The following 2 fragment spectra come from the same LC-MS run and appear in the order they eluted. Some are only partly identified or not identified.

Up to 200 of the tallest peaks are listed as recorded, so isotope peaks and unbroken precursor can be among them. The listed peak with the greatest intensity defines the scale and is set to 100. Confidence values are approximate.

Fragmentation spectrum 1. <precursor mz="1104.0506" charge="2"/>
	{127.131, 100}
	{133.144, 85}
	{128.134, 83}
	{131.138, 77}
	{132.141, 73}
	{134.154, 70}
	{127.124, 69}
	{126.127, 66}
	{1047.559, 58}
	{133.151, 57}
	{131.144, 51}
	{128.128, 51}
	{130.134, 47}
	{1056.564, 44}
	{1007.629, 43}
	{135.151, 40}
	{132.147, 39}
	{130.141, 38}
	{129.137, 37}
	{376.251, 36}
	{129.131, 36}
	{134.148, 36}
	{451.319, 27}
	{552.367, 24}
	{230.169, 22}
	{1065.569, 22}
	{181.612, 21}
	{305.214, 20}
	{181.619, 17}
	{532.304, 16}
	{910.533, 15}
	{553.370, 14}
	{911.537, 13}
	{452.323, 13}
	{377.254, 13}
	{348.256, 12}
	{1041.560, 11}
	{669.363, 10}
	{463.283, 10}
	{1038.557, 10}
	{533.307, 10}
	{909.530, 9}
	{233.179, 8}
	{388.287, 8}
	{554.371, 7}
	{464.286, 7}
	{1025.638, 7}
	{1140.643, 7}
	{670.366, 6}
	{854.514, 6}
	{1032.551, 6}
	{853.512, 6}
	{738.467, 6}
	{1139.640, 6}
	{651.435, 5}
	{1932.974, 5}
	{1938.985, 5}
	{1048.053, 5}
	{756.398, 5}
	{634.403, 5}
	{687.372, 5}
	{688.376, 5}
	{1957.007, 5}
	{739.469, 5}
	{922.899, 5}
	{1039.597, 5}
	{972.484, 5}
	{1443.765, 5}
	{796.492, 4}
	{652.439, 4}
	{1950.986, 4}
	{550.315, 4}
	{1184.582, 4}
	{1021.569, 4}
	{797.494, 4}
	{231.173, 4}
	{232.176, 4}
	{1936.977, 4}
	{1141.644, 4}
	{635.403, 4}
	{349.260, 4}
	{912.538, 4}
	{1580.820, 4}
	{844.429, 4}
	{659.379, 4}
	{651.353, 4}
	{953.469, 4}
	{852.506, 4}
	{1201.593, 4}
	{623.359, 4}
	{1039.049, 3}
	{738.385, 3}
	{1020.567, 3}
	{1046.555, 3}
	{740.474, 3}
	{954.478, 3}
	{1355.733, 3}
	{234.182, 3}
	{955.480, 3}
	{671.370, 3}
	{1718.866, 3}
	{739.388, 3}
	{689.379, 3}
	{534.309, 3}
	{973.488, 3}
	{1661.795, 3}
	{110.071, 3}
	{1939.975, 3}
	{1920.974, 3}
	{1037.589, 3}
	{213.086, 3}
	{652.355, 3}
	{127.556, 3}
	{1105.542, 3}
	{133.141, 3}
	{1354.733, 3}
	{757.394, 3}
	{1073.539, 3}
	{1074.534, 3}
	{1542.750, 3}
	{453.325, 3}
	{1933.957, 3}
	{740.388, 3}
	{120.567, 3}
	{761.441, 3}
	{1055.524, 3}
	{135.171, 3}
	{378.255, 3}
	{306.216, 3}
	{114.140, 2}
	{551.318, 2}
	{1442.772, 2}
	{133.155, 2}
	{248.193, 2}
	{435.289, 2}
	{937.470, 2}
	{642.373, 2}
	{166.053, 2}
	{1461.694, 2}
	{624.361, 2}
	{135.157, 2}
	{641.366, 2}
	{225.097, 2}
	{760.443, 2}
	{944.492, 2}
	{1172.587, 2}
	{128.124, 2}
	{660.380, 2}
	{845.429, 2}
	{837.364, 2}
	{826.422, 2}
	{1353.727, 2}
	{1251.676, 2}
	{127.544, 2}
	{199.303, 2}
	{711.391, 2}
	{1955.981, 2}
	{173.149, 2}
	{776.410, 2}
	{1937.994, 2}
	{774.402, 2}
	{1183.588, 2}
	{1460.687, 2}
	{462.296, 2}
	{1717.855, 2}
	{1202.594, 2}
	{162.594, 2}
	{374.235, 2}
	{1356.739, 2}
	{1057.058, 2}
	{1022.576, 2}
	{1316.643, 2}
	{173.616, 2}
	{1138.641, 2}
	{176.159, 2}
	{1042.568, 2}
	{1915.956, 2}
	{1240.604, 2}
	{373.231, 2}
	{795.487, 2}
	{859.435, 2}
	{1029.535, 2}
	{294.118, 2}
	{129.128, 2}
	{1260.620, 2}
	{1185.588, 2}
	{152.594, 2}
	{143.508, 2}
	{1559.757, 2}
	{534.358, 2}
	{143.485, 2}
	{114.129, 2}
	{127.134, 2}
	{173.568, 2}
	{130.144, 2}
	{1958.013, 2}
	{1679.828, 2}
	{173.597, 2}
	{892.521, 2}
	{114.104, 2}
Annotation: tag reporter at 127.131, tag reporter at 133.144, tag reporter at 128.134, tag reporter at 131.138, tag reporter at 132.141, tag reporter at 134.154, tag reporter at 127.124, tag reporter at 126.127, tag reporter at 133.151, tag reporter at 131.144, tag reporter at 128.128, tag reporter at 130.134, tag reporter at 135.151, tag reporter at 132.147, tag reporter at 130.141, tag reporter at 129.137, b1 at 376.251, tag reporter at 129.131, tag reporter at 134.148, y1 at 451.319, y2 at 552.367, intact tag at 305.214, b3-18 at 532.304, y2 13C at 553.370, y1 13C at 452.323, b1 13C at 377.254, a1 at 348.256, b4-18 at 669.363, b2 at 463.283, b3-18 13C at 533.307, y7 at 909.530, y2 13C2 at 554.371, b4-18 13C at 670.366, y4 at 738.467, y3 at 651.435, b5-98 at 756.398, y3-17 at 634.403, b4 at 687.372, y4 13C at 739.469, y3 13C at 652.439, b3 at 550.315, y8-17 13C at 1021.569, y3-17 13C at 635.403, a1 13C at 349.260, a4 at 659.379, y6 at 852.506, y8-17 at 1020.567, y4 13C2 at 740.474, y11 13C2 at 1355.733, b4-18 13C2 at 671.370, b3-18 13C2 at 534.309, immonium H at 110.071, y8 at 1037.589, tag reporter at 133.141, y11 13C at 1354.733, b5-98 13C at 757.394, y1 13C2 at 453.325, b1 13C2 at 378.255, intact tag 13C at 306.216, b3 13C at 551.318, tag reporter at 133.155, a2 at 435.289, tag reporter at 135.157, tag reporter at 128.124, a4 13C at 660.380, y11 at 1353.727, y11 13C3 at 1356.739, y8-17 13C2 at 1022.576, y9 at 1138.641, y5 at 795.487, tag reporter at 129.128, y2-18 at 534.358, tag reporter at 127.134, tag reporter at 130.144
Call: [TMTpro]-ASSHS[Phospho]SQTQGGGSVTK[TMTpro] [leaning]; [TMTpro]-ASSHSS[Phospho]QTQGGGSVTK[TMTpro] [doubtful]; [TMTpro]-ASSHSSQT[Phospho]QGGGSVTK[TMTpro] [doubtful]
The site of the modification is ambiguous.

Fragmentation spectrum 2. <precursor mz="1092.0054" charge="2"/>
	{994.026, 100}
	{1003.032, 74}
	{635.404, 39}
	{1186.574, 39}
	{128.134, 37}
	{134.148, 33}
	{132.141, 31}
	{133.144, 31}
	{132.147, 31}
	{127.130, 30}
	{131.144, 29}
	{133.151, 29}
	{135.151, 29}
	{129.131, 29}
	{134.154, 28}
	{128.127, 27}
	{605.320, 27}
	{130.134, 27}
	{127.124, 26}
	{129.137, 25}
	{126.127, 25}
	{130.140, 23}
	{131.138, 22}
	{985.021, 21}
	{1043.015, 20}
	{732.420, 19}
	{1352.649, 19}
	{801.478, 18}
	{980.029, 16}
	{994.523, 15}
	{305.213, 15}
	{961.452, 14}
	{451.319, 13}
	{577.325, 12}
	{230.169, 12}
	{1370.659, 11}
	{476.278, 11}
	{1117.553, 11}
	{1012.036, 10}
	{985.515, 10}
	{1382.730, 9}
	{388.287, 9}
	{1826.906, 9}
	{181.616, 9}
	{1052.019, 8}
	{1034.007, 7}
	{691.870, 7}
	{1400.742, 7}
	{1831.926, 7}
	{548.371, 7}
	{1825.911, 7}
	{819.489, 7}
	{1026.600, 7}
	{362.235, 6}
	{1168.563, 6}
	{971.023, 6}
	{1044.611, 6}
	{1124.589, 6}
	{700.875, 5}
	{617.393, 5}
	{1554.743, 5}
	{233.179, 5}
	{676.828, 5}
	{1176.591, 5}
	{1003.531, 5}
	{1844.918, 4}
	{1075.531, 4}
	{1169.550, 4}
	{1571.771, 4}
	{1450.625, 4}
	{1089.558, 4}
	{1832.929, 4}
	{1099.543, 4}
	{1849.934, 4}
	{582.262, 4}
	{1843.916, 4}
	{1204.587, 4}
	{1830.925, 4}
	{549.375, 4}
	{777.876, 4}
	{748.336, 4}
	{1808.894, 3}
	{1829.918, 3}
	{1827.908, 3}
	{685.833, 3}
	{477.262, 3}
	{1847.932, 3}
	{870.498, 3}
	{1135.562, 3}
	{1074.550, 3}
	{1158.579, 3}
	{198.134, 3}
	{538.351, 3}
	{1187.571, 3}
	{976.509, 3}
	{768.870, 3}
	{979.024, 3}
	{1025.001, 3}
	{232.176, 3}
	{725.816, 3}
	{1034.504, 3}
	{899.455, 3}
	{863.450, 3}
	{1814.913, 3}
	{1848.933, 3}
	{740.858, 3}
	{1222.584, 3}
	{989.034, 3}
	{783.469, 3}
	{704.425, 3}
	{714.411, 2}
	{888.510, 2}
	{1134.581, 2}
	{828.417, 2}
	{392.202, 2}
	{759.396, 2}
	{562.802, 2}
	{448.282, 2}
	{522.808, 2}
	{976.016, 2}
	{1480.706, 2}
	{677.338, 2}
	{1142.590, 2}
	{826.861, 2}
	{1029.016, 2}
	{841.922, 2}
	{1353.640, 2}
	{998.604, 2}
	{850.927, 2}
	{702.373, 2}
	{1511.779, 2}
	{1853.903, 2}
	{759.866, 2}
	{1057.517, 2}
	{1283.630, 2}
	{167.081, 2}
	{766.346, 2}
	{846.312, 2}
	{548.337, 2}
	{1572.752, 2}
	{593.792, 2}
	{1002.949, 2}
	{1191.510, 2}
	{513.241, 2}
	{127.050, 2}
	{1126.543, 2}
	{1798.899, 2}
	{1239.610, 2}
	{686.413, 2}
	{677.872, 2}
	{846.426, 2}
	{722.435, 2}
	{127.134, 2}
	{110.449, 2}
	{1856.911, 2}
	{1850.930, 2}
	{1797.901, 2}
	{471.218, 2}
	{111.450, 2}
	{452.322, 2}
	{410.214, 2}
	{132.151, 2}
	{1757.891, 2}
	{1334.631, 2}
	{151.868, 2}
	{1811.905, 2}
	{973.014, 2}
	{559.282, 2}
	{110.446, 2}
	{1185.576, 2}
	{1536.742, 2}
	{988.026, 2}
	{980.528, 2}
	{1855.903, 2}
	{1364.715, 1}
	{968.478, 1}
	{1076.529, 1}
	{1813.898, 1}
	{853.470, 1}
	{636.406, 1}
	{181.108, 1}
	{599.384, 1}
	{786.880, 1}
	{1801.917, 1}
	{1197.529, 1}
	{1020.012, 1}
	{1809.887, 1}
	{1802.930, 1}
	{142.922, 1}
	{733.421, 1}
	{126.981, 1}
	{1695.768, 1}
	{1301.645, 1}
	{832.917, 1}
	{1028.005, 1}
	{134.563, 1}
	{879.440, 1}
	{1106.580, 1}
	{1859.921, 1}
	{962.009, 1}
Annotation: y3 at 635.404, b9-98 at 1186.574, tag reporter at 128.134, tag reporter at 134.148, tag reporter at 132.141, tag reporter at 133.144, tag reporter at 132.147, tag reporter at 127.130, tag reporter at 131.144, tag reporter at 133.151, tag reporter at 135.151, tag reporter at 129.131, tag reporter at 134.154, tag reporter at 128.127, b3 at 605.320, tag reporter at 130.134, tag reporter at 127.124, tag reporter at 129.137, tag reporter at 126.127, tag reporter at 130.140, tag reporter at 131.138, prec-98^2 at 1043.015, y5-98 at 801.478, intact tag at 305.213, b7 at 961.452, y1 at 451.319, a3 at 577.325, b2 at 476.278, b8 at 1117.553, b1 at 362.235, y3-18 at 617.393, b11-98 at 1450.625, a8 at 1089.558, b8-18 at 1099.543, y2 at 538.351, b9-98 13C at 1187.571, b11-98^2 at 725.816, y5 at 899.455, y11-98^2 at 740.858, y4-98 at 704.425, b6-18 at 828.417, b5 at 759.396, a2 at 448.282, y11-98 at 1480.706, b4 at 702.373, b10-98 at 1283.630, b9-98^2 at 593.792, PGSDR internal at 513.241, y8-98 at 1239.610, b6 at 846.426, tag reporter at 127.134, y1 13C at 452.322, tag reporter at 132.151, b8^2 at 559.282, y6-98 at 968.478, y3 13C at 636.406
Call: [TMTpro]-GNEPGSDRS[Phospho]PS[Phospho]PSK[TMTpro] [leaning]; [TMTpro]-GNEPGS[Phospho]DRSPS[Phospho]PSK[TMTpro] [doubtful]
The site of the modification is ambiguous.

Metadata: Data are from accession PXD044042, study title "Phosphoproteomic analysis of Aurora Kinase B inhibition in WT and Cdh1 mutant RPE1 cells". This sample is of Homo sapiens origin. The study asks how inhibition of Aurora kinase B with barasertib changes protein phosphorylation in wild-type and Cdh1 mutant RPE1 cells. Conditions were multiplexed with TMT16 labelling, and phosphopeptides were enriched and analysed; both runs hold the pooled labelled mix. Urea lysis, reduction/alkylation, LysC/trypsin digestion, TMT16 labelling, pooling, Fe-NTA phosphopeptide enrichment, StageTip desalting; hrMS2 on Orbitrap Eclipse (flow-through fractionated by basic reverse phase for RTS-SPS-MS3). Conditions of this sample: strain: RPE1; material: cells; tmt mix: wild type and Cdh1 mutant, barasertib and untreated. The peptides come from proteins digested with trypsin. Instrument and fragmentation method: Orbitrap Eclipse, HCD.